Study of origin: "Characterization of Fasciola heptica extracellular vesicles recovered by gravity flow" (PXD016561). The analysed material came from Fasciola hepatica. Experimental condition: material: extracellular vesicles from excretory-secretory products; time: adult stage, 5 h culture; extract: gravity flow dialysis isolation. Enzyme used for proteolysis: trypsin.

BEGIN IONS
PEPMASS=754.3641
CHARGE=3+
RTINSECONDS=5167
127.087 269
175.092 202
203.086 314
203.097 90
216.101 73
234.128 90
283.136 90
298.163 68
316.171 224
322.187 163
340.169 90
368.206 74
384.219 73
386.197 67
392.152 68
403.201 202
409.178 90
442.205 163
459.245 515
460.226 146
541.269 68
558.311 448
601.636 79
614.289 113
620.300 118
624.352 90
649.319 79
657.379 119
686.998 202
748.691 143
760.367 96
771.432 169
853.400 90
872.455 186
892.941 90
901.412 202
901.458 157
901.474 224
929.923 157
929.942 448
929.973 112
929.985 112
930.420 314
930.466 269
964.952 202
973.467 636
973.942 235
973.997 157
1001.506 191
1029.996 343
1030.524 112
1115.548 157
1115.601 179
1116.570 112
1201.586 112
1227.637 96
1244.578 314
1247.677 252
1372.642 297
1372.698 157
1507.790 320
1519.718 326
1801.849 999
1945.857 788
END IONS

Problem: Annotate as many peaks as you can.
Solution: 175.09 -> a2, 203.09 -> b2, 298.16 -> b3-H2O, 316.17 -> b3, 322.19 -> y2, 403.20 -> b4, 442.21 -> b5-H2O, 459.25 -> y3, 460.23 -> b5, 558.31 -> y4, 614.29 -> b7, 657.38 -> y5, 687.00 -> y18 3+, 748.69 -> p-NH3 3+, 760.37 -> y12 2+, 771.43 -> y6, 929.94 -> y16 2+, 964.95 -> y17-NH3 2+, 973.47 -> y17 2+, 1001.51 -> y8, 1030.00 -> y18 2+, 1115.55 -> y9, 1244.58 -> y10, 1372.64 -> y11, 1519.72 -> y12, 1801.85 -> y15

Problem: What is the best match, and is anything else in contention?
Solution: AMLSGPGQFQENETNVVHFR, probability 99%